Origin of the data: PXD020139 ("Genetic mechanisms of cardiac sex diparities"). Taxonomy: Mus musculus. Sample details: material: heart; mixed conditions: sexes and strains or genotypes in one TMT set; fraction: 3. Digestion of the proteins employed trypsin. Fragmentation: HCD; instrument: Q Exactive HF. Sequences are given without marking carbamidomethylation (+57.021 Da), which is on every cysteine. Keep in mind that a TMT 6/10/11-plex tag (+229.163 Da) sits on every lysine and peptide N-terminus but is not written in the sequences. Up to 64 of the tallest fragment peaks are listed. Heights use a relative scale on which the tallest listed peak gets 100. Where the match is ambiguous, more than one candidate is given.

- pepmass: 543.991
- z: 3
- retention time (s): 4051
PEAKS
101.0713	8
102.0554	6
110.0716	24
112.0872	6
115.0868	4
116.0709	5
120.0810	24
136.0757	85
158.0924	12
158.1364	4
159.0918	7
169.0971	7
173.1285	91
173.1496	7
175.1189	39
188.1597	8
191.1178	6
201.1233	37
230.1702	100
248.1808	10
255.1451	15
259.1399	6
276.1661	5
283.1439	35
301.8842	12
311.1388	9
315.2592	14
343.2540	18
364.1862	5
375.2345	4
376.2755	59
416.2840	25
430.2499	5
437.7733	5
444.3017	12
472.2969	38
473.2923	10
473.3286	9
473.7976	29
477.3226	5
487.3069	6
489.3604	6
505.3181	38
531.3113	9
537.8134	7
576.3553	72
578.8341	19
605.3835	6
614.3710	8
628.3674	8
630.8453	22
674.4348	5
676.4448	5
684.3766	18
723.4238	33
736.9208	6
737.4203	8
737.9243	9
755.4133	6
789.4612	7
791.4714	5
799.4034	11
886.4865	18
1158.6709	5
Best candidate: LEPN[Deamidated]DKVVTR (confident, 99%)
Calculated monoisotopic mass: 1628.9503 Da; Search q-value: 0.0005; Species: Mus musculus; Measured neutral mass: 1628.951 Da
Peak identities: y1 (175.1189), y2 (276.1661), y3 (375.2345), y5++ (416.2840), y6++ (473.7976), y7++ (531.3113), y8 (1158.6709), b1 (343.2540), b2 (472.2969), b4 (684.3766), b5 (799.4034), b6++ (578.8341), b7++ (628.3674), y1-NH3 (158.0924), y2-NH3 (259.1399), a1 (315.2592), a2 (444.3017), immonium E (102.0554), immonium R-NH3 (112.0872), cleaved tag (230.1702)